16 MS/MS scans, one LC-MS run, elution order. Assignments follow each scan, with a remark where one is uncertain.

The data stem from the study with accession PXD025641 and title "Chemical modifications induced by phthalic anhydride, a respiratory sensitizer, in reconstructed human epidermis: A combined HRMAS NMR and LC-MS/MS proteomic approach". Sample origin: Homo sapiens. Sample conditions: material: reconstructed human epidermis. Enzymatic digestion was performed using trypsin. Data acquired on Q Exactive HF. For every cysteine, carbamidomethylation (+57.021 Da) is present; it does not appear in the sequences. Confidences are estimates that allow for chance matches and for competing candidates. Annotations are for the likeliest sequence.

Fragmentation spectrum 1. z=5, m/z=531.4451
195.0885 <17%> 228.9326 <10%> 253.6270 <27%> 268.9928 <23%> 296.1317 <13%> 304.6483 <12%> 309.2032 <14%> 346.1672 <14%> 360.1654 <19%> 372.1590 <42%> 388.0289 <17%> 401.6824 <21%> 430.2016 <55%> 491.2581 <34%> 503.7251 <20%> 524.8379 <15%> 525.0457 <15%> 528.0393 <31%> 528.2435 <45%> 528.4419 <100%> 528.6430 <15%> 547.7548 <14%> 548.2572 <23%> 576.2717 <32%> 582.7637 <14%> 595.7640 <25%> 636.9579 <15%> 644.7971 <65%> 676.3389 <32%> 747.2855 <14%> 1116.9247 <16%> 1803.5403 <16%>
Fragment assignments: 491.2581 is y4+, 676.3389 is y6+, 547.7548 is y10++, 576.2717 is y11++, 644.7971 is y12++, 430.2016 is y12+++, 195.0885 is b2+, 296.1317 is b3+, 360.1654 is b7++, 503.7251 is b10++, 401.6824 is b8-H2O++, 595.7640 is b12-H2O++, 548.2572 is y10++ M+1
Peptide matches:
1. HGTTHGQTADTTRHGHSGHGQSTQR at M+1 (leaning)
2. HGTTHGQ(+0.98)TADTTRHGHSGHGQSTQR (doubtful)
The 1 Da shift has two readings: isotope or deamidation.

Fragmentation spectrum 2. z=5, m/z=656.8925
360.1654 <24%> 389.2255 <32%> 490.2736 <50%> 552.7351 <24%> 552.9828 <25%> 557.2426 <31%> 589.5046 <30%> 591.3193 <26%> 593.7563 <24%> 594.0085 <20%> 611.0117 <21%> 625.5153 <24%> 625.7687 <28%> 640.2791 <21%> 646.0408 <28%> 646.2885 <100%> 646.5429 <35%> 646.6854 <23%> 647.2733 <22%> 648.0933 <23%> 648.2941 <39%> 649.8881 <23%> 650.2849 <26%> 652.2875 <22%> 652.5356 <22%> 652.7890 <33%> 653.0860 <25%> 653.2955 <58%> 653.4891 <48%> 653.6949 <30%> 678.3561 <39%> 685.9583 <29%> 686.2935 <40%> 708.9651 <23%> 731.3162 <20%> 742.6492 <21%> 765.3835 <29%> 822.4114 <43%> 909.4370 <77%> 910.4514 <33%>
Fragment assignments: 389.2255 is y3+, 490.2736 is y4+, 591.3193 is y5+, 678.3561 is y6+, 765.3835 is y7+, 822.4114 is y8+, 909.4370 is y9+, 360.1654 is b7++, 731.3162 is b15++, 685.9583 is b21+++, 653.2955 is precursor-H2O^5, 653.4891 is precursor-NH3^5, 653.6949 is precursor-NH3^5 M+1, 686.2935 is b21+++ M+1
Peptide matches:
1. HGTTHGQTGDTSGHSQSGHGQSTQSGSSTTGR(+0.98)R (doubtful)

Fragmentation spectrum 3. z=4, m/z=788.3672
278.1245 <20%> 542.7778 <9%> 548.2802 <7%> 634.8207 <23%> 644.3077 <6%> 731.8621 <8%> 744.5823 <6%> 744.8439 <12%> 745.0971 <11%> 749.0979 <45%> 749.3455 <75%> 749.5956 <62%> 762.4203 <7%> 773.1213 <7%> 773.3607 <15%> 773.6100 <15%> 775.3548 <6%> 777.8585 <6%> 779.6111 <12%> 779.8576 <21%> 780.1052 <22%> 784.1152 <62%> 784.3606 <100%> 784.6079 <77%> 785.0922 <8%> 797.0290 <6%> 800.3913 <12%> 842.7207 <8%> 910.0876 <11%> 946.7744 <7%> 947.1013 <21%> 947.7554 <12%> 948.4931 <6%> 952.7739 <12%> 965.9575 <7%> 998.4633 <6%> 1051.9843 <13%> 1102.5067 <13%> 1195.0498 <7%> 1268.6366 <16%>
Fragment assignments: 548.2802 is y5+, 542.7778 is y10++, 1268.6366 is y12+, 634.8207 is y12++, 731.8621 is y14++, 800.3913 is y15++, 965.9575 is y18++, 644.3077 is y18+++, 1051.9843 is y20++, 1102.5067 is y21++, 1195.0498 is y23++, 842.7207 is y24+++, 910.0876 is y26+++, 952.7739 is y27+++, 998.4633 is y28+++, 749.0979 is y28++++, 278.1245 is b2-NH3+, 784.1152 is precursor-NH3++++, 749.3455 is y28++++ M+1, 749.5956 is y28++++ M+2, 784.3606 is precursor-NH3++++ M+1, 784.6079 is precursor-NH3++++ M+2
Peptide matches:
1. R(+0.98)HQTTHGQTGDTTEHGHPSHGQTIQTGSR (fairly confident)
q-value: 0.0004; Order not fixed by the main ion series: G7-Q8, G10-D11, T12-E14, G16-H17, P18-S19, H20-I24, Q25-R29

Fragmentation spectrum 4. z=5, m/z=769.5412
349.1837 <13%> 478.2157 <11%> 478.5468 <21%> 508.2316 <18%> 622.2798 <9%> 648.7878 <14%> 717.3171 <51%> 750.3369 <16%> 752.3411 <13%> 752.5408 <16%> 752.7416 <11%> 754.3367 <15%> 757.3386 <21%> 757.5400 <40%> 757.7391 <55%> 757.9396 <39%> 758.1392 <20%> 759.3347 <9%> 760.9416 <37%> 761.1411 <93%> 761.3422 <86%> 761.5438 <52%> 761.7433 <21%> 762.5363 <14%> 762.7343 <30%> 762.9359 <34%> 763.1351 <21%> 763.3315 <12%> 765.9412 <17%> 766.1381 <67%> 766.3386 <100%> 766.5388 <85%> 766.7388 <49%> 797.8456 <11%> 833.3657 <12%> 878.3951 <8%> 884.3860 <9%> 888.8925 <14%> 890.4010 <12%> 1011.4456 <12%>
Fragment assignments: 349.1837 is y3+, 622.2798 is y6+, 750.3369 is y7+, 878.3951 is y8+, 508.2316 is y9++, 648.7878 is y12++, 717.3171 is y13++, 478.5468 is y13+++, 884.3860 is b9+, 478.2157 is b10++, 797.8456 is b16++, 833.3657 is b17++
Peptide matches:
1. HTQTSSGGQAASSHEQARSSAGERHGSHHQQSADSSR at M+2 (tentative)
2. HTQTSSGGQAASSHEQ(+0.98)ARSSAGERHGSHHQQSADSSR at M+1 (doubtful)
3. HTQTSSGGQAASSHEQARSSAGERHGSHHQ(+0.98)QSADSSR at M+1 (doubtful)
The 1 Da shift has two readings: isotope or deamidation.

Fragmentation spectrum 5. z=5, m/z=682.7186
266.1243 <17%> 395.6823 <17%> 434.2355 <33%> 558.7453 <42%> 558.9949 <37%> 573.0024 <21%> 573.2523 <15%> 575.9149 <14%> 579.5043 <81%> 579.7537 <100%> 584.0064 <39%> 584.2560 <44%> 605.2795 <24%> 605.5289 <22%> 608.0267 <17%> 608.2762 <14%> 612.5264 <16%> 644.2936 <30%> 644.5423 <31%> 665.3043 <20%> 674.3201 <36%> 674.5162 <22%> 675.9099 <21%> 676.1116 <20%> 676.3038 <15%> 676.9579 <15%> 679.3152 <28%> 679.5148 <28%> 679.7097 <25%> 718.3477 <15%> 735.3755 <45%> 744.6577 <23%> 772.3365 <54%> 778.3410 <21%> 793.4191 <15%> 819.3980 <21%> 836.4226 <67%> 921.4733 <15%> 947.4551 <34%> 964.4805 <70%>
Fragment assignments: 434.2355 is y4+, 735.3755 is y7+, 836.4226 is y8+, 964.4805 is y9+, 266.1243 is b2+, 605.2795 is b5+, 395.6823 is b7++, 575.9149 is b16+++, 744.6577 is b21+++, 778.3410 is b22+++, 718.3477 is y7-NH3+, 819.3980 is y8-NH3+, 947.4551 is y9-NH3+, 644.2936 is b6-H2O+, 679.3152 is precursor-NH3^5, 608.2762 is internal-PSHGQT, 679.5148 is precursor-NH3^5 M+1, 679.7097 is precursor-NH3^5 M+2
Peptide matches:
1. HQTTHGQTGDTTEHGHPSHGQTIQTGSR(+0.98)TTGR (tentative)

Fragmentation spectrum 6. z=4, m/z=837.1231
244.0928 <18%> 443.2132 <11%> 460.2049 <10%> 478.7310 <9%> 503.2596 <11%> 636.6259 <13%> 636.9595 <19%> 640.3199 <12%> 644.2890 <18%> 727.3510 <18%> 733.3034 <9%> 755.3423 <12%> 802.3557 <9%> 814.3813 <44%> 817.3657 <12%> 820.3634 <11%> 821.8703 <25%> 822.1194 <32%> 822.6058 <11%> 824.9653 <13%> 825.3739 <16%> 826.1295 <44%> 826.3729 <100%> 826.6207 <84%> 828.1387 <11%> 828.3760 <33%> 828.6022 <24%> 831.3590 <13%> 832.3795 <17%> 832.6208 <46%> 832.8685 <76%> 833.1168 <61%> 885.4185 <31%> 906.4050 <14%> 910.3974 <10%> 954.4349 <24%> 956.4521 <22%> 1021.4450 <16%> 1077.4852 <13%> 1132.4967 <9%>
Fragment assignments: 503.2596 is y4+, 640.3199 is y5+, 727.3510 is y6+, 814.3813 is y7+, 885.4185 is y8+, 443.2132 is y8++, 956.4521 is y9+, 478.7310 is y9++, 802.3557 is y16++, 906.4050 is y18++, 636.9595 is y19+++, 1077.4852 is y22++, 460.2049 is b5+, 733.3034 is b8+, 1132.4967 is y23-H2O++, 1021.4450 is b21-NH3++, 832.3795 is precursor-H2O++++, 832.6208 is precursor-NH3++++, 244.0928 is internal-GGQ(+0.98), 832.8685 is precursor-NH3++++ M+1, 833.1168 is precursor-NH3++++ M+2
Peptide matches:
1. AGHGHSADSSRQSGTPHAETSSGGQ(+0.98)AASSHEQAR at M+1 (tentative)
2. AGHGHSADSSRQSGTPHAETSSGGQAASSHEQAR at M+2 (doubtful)
3. AGHGHSADSSRQ(+0.98)SGTPHAETSSGGQAASSHEQAR at M+1 (doubtful)
The 1 Da shift has two readings: isotope or deamidation.

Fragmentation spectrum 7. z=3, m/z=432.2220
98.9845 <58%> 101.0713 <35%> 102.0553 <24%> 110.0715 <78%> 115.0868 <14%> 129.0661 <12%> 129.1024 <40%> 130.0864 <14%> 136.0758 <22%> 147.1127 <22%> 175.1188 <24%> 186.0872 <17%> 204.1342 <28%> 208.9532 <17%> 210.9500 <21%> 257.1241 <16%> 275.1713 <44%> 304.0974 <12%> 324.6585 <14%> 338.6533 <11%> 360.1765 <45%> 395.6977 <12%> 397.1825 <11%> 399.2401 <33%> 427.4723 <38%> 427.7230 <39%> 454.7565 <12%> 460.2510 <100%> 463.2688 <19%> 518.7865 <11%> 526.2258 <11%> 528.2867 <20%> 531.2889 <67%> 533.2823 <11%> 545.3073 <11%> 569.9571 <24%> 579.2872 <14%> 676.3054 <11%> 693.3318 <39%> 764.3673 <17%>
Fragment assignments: 147.1127 is y1+, 204.1342 is y2+, 275.1713 is y3+, 460.2510 is y5+, 531.2889 is y6+, 579.2872 is b6+, 693.3318 is b7+, 764.3673 is b8+, 129.1024 is y1-H2O+, 130.0864 is y1-NH3+, 676.3054 is b7-NH3+, 338.6533 is b7-NH3++, 129.0661 is internal-AG, 186.0872 is internal-NA, 257.1241 is internal-NAA, 101.0713 is Imm-Q, 110.0715 is Imm-H
Peptide matches:
1. LGHGVN(+0.98)NAAGQAGK (fairly confident)
2. LGHGVNN(+0.98)AAGQAGK (doubtful)
The peaks do not settle the modification site.
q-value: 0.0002; Order not fixed by the main ion series: L1-N6, G10-Q11

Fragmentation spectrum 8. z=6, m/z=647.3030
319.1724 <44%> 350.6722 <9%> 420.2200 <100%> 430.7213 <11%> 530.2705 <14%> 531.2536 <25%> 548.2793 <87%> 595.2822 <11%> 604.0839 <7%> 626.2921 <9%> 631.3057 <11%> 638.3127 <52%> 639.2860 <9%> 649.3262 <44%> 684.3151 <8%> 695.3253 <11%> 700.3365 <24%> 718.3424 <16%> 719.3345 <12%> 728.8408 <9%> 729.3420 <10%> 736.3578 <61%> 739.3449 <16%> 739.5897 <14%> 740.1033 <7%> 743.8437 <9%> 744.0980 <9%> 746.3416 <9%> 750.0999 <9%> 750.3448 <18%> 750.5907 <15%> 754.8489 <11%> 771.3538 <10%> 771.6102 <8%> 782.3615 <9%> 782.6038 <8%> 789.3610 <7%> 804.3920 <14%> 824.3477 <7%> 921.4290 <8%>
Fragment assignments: 319.1724 is y3+, 420.2200 is y4+, 548.2793 is y5+, 649.3262 is y6+, 736.3578 is y7+, 530.2705 is y5-H2O+, 531.2536 is y5-NH3+, 718.3424 is y7-H2O+, 719.3345 is y7-NH3+
Peptide matches:
1. QPGSTVHGRLETTHGQ(+0.98)TGDTTRHGHSGYGQSTQTGSR at M+1 (doubtful)
2. QPGSTVHGRLETTHGQTGDTTRHGHSGYGQSTQTGSR at M+2 (doubtful)
3. Q(+0.98)PGSTVHGRLETTHGQTGDTTRHGHSGYGQSTQTGSR at M+1 (doubtful)
The 1 Da shift has two readings: isotope or deamidation.

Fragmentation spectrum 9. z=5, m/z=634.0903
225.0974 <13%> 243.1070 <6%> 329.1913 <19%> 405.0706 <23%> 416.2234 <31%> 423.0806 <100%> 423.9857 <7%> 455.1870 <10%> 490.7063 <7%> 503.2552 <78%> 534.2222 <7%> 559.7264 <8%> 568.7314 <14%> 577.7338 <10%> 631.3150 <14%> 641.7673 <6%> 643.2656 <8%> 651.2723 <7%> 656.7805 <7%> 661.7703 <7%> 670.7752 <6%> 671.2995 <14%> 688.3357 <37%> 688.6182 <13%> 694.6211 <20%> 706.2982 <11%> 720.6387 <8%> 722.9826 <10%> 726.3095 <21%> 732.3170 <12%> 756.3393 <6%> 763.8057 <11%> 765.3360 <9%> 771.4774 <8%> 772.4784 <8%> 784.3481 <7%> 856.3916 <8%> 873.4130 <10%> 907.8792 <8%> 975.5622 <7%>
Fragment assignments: 329.1913 is y3+, 416.2234 is y4+, 503.2552 is y5+, 631.3150 is y6+, 688.3357 is y7+, 873.4130 is y9+, 225.0974 is b2+, 643.2656 is b6+, 455.1870 is b8++, 490.7063 is b9++, 534.2222 is b10++, 577.7338 is b11++, 670.7752 is b12++, 706.2982 is b13++, 763.8057 is b14++, 694.6211 is b19+++, 732.3170 is b20+++, 765.3360 is b21+++, 784.3481 is b22+++, 671.2995 is y7-NH3+, 856.3916 is y9-NH3+, 568.7314 is b11-H2O++, 661.7703 is b12-H2O++, 243.1070 is internal-GQG
Peptide matches:
1. HSGSHHHEASSWADSSR(+0.98)HSLVGQGQSSGPR (tentative)
2. HSGSHHHEASSWADSSRHSLVGQGQSSGPR at M+1 (doubtful)
The 1 Da shift has two readings: isotope or deamidation.

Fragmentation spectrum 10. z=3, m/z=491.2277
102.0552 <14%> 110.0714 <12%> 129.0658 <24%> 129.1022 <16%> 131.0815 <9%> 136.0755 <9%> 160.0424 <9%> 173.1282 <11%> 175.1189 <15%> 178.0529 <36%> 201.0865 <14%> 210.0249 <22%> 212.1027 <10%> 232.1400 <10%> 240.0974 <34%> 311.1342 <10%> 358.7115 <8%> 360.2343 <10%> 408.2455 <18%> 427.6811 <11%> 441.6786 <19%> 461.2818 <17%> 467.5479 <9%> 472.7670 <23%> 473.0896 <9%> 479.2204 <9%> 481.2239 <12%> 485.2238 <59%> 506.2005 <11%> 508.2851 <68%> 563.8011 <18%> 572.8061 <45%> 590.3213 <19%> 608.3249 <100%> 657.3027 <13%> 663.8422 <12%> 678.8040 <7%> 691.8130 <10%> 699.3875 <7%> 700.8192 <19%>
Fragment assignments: 175.1189 is y1+, 232.1400 is y2+, 360.2343 is y3+, 461.2818 is y4+, 590.3213 is y5+, 479.2204 is y8++, 657.3027 is y11++, 700.8192 is y12++, 467.5479 is y12+++, 691.8130 is y12-H2O++, 131.0815 is a2+, 485.2238 is precursor-H2O+++, 102.0552 is Imm-E
Peptide matches:
1. ASLENSLEETKGR, carrying a calcium ion in place of two protons (+37.947 Da) at an undetermined site (fairly confident)

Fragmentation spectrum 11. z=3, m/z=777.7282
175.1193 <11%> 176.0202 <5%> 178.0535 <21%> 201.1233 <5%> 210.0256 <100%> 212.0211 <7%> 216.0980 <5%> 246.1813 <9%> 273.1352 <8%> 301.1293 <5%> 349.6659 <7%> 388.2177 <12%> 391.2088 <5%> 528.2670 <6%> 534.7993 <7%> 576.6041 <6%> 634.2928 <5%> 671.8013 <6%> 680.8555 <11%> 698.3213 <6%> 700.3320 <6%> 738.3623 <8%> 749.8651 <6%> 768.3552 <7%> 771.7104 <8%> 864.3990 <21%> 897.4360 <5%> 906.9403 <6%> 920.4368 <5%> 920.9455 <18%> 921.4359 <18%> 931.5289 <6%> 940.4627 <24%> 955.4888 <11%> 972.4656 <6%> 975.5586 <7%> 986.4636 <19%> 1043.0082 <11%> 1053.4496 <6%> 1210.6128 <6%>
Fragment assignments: 246.1813 is y2+, 931.5289 is y8+, 534.7993 is y9++, 391.2088 is b3+, 528.2670 is b4+, 700.3320 is b12++, 749.8651 is b13++, 864.3990 is b15++, 920.9455 is b16++, 986.4636 is b17++, 1043.0082 is b18++
Peptide matches:
1. SFRHPGYSTQTHVNDLMLVK at M+1 (fairly confident)
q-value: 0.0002; Order not fixed by the main ion series: S1-R3, P5-T11, N14-D15, V19-K20

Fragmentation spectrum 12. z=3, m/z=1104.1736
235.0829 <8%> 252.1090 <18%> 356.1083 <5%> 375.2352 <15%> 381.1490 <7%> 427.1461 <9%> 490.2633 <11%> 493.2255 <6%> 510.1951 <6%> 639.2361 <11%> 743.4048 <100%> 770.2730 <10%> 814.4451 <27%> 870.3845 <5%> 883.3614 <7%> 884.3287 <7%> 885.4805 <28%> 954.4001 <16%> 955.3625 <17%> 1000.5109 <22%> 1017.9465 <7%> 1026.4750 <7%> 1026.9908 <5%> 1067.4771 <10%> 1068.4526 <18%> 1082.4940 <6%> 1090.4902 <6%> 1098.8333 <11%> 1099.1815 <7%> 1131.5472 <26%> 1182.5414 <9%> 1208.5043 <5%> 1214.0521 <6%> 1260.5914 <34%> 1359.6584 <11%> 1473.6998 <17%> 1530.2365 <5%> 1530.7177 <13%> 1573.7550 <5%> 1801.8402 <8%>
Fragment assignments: 375.2352 is y3+, 490.2633 is y4+, 743.4048 is y7+, 814.4451 is y8+, 885.4805 is y9+, 1000.5109 is y10+, 1131.5472 is y11+, 1260.5914 is y12+, 1359.6584 is y13+, 1473.6998 is y14+, 1801.8402 is y18+, 252.1090 is b2+, 381.1490 is b3+, 510.1951 is b4+, 639.2361 is b5+, 770.2730 is b6+, 884.3287 is b7+, 955.3625 is b8+, 1068.4526 is b9+, 1090.4902 is b20++, 235.0829 is b2-NH3+, 1208.5043 is b10-NH3+
Peptide matches:
1. NHEEEMNALR(+0.98)GQVGGDVNVEMDAAPGVDLSR (fairly confident)
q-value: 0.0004; Order not fixed by the main ion series: N1-H2, R10-V13, G14-V17, P25-V27, L29-R31

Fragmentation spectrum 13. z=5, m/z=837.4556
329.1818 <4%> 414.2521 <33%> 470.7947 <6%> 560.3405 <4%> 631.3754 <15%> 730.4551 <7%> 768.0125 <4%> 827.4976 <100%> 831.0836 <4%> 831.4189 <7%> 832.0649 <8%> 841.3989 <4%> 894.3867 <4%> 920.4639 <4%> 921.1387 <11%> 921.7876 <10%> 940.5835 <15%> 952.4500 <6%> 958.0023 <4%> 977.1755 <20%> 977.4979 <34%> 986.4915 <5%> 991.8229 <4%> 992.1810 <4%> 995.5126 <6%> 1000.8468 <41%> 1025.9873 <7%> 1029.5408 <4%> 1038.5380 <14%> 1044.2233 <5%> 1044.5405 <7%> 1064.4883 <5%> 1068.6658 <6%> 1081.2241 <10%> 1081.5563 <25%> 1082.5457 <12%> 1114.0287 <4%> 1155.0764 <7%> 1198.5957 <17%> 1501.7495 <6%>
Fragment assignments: 560.3405 is y5+, 631.3754 is y6+, 730.4551 is y7+, 827.4976 is y8+, 414.2521 is y8++, 940.5835 is y9+, 470.7947 is y9++, 329.1818 is b3+, 952.4500 is b17++, 1025.9873 is b18++, 1082.5457 is b19++, 921.1387 is b25+++, 977.1755 is b27+++, 1000.8468 is b28+++, 1038.5380 is b29+++, 1081.2241 is b30+++, 1081.5563 is b30+++ M+1
Peptide matches:
1. LQSLGTEKETAQKECEAFLSTRPVGPAALQLPVALNSVK at M+2 (fairly confident)
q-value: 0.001; Order not fixed by the main ion series: L1-S3, L4-A17, S20-G25, P26-A27, L35-K39

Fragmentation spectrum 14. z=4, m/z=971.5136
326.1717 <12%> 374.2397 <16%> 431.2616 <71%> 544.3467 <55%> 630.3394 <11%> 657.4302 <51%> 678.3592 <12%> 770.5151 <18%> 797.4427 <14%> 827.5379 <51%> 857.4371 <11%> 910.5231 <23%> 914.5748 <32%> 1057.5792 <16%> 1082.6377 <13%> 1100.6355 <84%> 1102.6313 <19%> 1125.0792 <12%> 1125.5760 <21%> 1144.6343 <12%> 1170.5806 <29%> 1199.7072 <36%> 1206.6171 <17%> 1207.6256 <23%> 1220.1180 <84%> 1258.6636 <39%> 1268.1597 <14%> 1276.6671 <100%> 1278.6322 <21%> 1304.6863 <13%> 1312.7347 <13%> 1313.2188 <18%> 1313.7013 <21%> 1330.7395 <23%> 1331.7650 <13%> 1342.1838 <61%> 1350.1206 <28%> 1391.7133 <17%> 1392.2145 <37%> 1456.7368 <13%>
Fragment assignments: 374.2397 is y3+, 431.2616 is y4+, 544.3467 is y5+, 657.4302 is y6+, 770.5151 is y7+, 827.5379 is y8+, 914.5748 is y9+, 1100.6355 is y11+, 1199.7072 is y12+, 1330.7395 is y13+, 1207.6256 is y22++, 797.4427 is b7+, 910.5231 is b8+, 1057.5792 is b9+, 1144.6343 is b10+, 1258.6636 is b11+, 678.3592 is b12++, 1170.5806 is b20++, 1220.1180 is b21++, 1276.6671 is b22++, 1342.1838 is b23++, 1391.7133 is b24++, 1082.6377 is y11-H2O+, 1312.7347 is y13-H2O+, 1313.7013 is y13-NH3+, 1268.1597 is b22-NH3++, 326.1717 is internal-PLD, 1392.2145 is b24++ M+1
Peptide matches:
1. KPVNVQMLFSNPLDEPVRDCVLMVEGSGLLLGNLK at M+1 (confident)
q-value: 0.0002; Order not fixed by the main ion series: K1-M7, D14-C20, E25-G26, N33-K35

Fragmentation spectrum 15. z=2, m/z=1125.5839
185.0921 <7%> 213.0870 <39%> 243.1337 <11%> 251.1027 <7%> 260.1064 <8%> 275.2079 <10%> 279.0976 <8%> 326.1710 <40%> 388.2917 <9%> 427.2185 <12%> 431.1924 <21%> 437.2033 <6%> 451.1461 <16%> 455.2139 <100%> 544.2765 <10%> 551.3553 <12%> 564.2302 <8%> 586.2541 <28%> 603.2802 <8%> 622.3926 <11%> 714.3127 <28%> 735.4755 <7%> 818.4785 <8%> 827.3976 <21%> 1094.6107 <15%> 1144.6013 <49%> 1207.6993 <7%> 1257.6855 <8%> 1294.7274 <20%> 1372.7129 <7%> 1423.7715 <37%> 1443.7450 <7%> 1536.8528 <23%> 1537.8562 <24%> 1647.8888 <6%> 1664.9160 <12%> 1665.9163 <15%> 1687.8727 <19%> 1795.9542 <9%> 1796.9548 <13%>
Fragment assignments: 275.2079 is y2+, 388.2917 is y3+, 551.3553 is y4+, 622.3926 is y5+, 735.4755 is y6+, 1094.6107 is y9+, 1207.6993 is y10+, 1294.7274 is y11+, 1423.7715 is y12+, 1536.8528 is y13+, 1664.9160 is y14+, 1795.9542 is y15+, 213.0870 is b2+, 326.1710 is b3+, 455.2139 is b4+, 586.2541 is b5+, 714.3127 is b6+, 827.3976 is b7+, 1647.8888 is y14-NH3+, 437.2033 is b4-H2O+, 185.0921 is a2+, 427.2185 is a4+, 243.1337 is internal-LE, 260.1064 is internal-MQ, 1537.8562 is y13+ M+1, 1665.9163 is y14+ M+1, 1796.9548 is y15+ M+1
Peptide matches:
1. (+26.02)-ADLEMQIESLTEELAYLKK (fairly confident)
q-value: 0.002; Order not fixed by the main ion series: A1-D2, T11-E13

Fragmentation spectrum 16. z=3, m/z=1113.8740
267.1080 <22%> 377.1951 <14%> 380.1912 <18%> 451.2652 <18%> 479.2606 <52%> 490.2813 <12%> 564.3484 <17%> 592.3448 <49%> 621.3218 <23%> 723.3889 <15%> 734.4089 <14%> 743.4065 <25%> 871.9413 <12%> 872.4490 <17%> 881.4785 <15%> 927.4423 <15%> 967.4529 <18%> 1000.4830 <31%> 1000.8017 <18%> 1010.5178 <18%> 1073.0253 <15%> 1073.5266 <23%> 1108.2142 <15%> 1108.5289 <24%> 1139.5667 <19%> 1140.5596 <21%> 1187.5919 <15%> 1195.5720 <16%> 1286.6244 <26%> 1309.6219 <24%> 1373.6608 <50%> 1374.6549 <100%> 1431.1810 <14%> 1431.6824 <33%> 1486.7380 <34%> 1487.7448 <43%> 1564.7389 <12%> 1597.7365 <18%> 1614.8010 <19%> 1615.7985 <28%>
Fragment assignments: 377.1951 is y3+, 490.2813 is y4+, 621.3218 is y5+, 734.4089 is y6+, 881.4785 is y7+, 1010.5178 is y8+, 1139.5667 is y9+, 1286.6244 is y10+, 1373.6608 is y11+, 1486.7380 is y12+, 1614.8010 is y13+, 871.9413 is y14++, 1073.0253 is y18++, 1374.6549 is y23++, 1431.1810 is y24++, 479.2606 is b4+, 592.3448 is b5+, 723.3889 is b6+, 967.4529 is b8+, 1195.5720 is b10+, 1597.7365 is b14+, 927.4423 is b16++, 451.2652 is a4+, 564.3484 is a5+, 1108.2142 is precursor-NH3+++, 267.1080 is internal-EH, 380.1912 is internal-IEH, 872.4490 is y14++ M+1, 1073.5266 is y18++ M+1, 1431.6824 is y24++ M+1, 1487.7448 is y12+ M+1, 1615.7985 is y13+ M+1
Peptide matches:
1. VIEHIMEDLDTN(+0.98)ADKQLSFEEFIMLMAR (leaning)
2. VIEHIMEDLDTNADKQ(+0.98)LSFEEFIMLMAR (doubtful)
The peaks do not settle the modification site.